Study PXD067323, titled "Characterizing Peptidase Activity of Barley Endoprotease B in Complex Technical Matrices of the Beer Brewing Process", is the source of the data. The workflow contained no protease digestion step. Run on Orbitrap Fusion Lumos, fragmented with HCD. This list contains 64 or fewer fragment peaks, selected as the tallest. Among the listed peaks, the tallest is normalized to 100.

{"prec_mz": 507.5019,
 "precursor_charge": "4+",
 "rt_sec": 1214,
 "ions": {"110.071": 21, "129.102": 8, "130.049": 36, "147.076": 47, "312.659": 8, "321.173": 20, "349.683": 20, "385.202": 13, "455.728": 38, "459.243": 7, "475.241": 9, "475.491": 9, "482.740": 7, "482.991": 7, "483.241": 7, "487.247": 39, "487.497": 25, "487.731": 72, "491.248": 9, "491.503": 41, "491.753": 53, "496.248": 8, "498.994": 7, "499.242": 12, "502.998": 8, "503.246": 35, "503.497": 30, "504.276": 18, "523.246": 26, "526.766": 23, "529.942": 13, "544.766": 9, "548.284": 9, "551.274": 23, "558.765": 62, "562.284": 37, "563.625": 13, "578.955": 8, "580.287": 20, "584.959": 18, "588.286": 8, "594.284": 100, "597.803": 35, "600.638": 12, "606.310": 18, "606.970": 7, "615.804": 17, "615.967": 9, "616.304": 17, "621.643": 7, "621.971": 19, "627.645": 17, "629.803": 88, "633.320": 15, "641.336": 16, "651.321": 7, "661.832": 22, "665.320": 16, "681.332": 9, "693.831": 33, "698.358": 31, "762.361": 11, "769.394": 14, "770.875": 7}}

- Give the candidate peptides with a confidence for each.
  EARQRM(ox)ADAAAAAGHKTQQ (prob. 0.99)

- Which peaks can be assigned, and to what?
  594.284 is b11 2+, 629.803 is b12 2+, 487.731 is b8 2+, 558.765 is b10 2+, 491.753 is y10 2+, 147.076 is y1, 491.503 is parent-CH4SO 4+, 487.247 is y4-NH3, 130.049 is y1-NH3, 503.246 is parent-NH3 4+, 693.831 is b14 2+, 698.358 is y6, 503.497 is parent-NH3 4+ M+1, 523.246 is b9 2+, 551.274 is b16 3+, 110.071 is imm(H), 349.683 is y6 2+, 504.276 is y4, 584.959 is b17 3+, 627.645 is b18 3+, 665.320 is b13 2+, 633.320 is y18 3+, 769.394 is y7, 385.202 is y7 2+, 762.361 is b15 2+, 681.332 is y6-NH3, 475.241 is y18 4+, 475.491 is y18 4+ M+1, 502.998 is parent-H2O 4+, 483.241 is y10-NH3 2+